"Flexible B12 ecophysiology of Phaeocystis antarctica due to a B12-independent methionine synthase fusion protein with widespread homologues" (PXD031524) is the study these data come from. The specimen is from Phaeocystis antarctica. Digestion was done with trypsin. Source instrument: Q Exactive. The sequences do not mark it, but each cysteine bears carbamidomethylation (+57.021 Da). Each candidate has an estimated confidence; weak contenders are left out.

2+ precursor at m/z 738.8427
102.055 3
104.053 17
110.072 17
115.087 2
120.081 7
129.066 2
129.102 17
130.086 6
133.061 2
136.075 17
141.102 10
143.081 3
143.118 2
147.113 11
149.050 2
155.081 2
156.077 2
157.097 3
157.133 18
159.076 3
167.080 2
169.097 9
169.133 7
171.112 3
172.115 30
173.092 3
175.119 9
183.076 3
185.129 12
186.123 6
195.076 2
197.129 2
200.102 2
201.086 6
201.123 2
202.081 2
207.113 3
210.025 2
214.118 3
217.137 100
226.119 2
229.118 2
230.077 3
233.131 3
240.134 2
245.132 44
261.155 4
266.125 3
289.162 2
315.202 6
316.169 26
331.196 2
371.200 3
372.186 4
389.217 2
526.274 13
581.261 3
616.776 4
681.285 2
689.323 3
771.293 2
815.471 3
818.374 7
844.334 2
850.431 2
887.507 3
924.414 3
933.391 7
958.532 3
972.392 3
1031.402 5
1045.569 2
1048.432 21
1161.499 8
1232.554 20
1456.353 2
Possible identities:
1. MIAIDDEYHQNK, probability 99%
Elemental formula: C63H97N17O22S
Theoretical neutral mass: 1475.6715 Da
Organism: Phaeocystis antarctica
Order not fixed by the main ion series: M1-I2, E7-Y8
Peak identities:
* 147.113 = y1
* 261.155 = y2
* 389.217 = y3
* 526.274 = y4
* 818.374 = y6
* 1048.432 = y8
* 1161.499 = y9
* 581.261 = y9++
* 1232.554 = y10
* 616.776 = y10++
* 245.132 = b2
* 316.169 = b3
* 129.102 = y1-H2O
* 130.086 = y1-NH3
* 371.200 = y3-H2O
* 372.186 = y3-NH3
* 1031.402 = y8-NH3
* 217.137 = a2
* 157.133 = int(IA-CO)
* 185.129 = int(IA)
* 201.123 = int(ID-CO)
* 229.118 = int(ID)
* 266.125 = int(HQ)
* 102.055 = imm E
* 104.053 = imm M
* 110.072 = imm H
* 136.075 = imm Y